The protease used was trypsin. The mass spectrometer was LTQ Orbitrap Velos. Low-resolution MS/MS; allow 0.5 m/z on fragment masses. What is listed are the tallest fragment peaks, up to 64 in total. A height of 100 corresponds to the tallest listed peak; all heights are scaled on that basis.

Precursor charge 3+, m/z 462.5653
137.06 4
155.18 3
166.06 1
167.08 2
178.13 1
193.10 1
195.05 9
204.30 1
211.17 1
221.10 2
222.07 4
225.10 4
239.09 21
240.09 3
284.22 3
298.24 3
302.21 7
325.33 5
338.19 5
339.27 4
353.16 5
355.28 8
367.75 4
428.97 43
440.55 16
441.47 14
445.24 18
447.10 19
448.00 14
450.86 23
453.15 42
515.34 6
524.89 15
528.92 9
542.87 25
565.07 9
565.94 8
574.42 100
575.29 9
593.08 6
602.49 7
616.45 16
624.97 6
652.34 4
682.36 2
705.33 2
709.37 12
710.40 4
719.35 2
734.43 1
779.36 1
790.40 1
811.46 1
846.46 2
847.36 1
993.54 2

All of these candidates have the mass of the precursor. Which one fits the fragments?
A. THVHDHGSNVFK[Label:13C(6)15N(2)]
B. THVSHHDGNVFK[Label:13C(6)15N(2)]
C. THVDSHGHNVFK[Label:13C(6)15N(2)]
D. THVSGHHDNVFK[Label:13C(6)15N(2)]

It's C: THVDSHGHNVFK[Label:13C(6)15N(2)]. Count of matched b and y ions: 10 for A, 9 for B, 17 for C and 10 for D.

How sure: high, 99%
Peak assignments:
137.06	y1-18
155.18	y1
221.10	b2-18
239.09	b2
284.22	y2-18
302.21	y2
338.19	b3
355.28	y6(2+)
367.75	b7(2+)
428.97	y11(3+)
453.15	b4
515.34	y4
524.89	y9(2+)
542.87	b10(2+)
574.42	y10(2+)
616.45	b11(2+)
652.34	y5
709.37	y6
710.40	y6 isotope
846.46	y7
847.36	y7 isotope